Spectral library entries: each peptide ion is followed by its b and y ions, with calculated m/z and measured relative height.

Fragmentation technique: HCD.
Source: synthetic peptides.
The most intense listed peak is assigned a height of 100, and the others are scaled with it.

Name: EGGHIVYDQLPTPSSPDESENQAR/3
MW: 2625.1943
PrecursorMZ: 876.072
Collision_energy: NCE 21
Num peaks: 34
246.156 1 y2
488.258 2 y4
494.236 2 b5
500.230 11 b9 2+
523.231 12 y9 2+
556.772 15 b10 2+
566.747 5 y10 2+
593.304 5 b6
605.299 5 b11 2+
617.300 2 y5
655.822 13 b12 2+
658.789 97 y12 2+
704.332 4 y6
709.313 2 y13 2+
747.865 3 b14 2+
756.367 4 b7
757.840 100 y14 2+
791.381 5 b15 2+
814.382 6 y15 2+
833.375 2 y7
871.394 4 b8
948.402 2 y8
961.942 1 b18 2+
999.453 18 b9
1017.456 2 y18 2+
1045.454 25 y9
1112.537 57 b10
1132.487 6 y10
1219.519 3 y11
1310.638 17 b12
1316.571 25 y12
1417.619 3 y13
1514.672 14 y14
1581.754 2 b15

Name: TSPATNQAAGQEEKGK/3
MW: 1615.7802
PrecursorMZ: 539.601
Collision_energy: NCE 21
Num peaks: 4
189.087 28 b2
630.813 4 y12 2+
666.331 4 y13 2+
714.857 100 y14 2+

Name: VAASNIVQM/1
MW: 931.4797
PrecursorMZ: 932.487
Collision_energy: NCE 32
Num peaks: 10
150.058 2 y1
171.113 17 b2
242.150 24 b3
278.117 19 y2
329.182 9 b4
377.185 7 y3
443.225 62 b5
556.309 100 b6
655.377 17 b7
783.436 5 b8

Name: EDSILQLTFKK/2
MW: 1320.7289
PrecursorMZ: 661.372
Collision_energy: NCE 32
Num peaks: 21
147.113 25 y1
245.077 32 b2
275.208 29 y2
332.109 55 b3
382.737 1 y6 2+
422.276 29 y3
439.279 14 y7 2+
445.193 14 b4
495.821 6 y8 2+
523.324 44 y4
539.337 22 y9 2+
558.277 5 b5
596.850 8 y10 2+
636.408 47 y5
686.336 2 b6
764.466 55 y6
799.420 1 b7
877.551 100 y7
990.635 13 y8
1077.667 17 y9
1192.694 3 y10

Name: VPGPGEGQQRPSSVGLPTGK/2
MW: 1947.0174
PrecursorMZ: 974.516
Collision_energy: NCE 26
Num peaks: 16
197.128 3 b2
204.134 2 y2
402.235 58 y4
537.267 5 b6
572.340 16 y6
706.386 4 y14 2+
773.902 15 b16 2+
822.429 3 b17 2+
847.945 20 y17 2+
872.952 13 b18 2+
876.455 100 y18 2+
901.463 9 b19 2+
924.982 65 y19 2+
1006.506 9 b10
1411.765 3 y14
1546.797 20 b16

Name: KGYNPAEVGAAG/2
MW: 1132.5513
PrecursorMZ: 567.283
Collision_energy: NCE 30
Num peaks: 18
147.076 70 y2
218.114 7 y3
275.135 6 y4
316.164 6 b6 2+
349.187 1 b3
374.203 5 y5
380.685 17 b7 2+
430.219 23 b8 2+
458.730 73 b9 2+
463.230 10 b4
494.248 19 b10 2+
529.767 4 b11 2+
631.320 11 b6
671.336 3 y8
760.362 57 b7
859.431 25 b8
916.452 86 b9
987.489 100 b10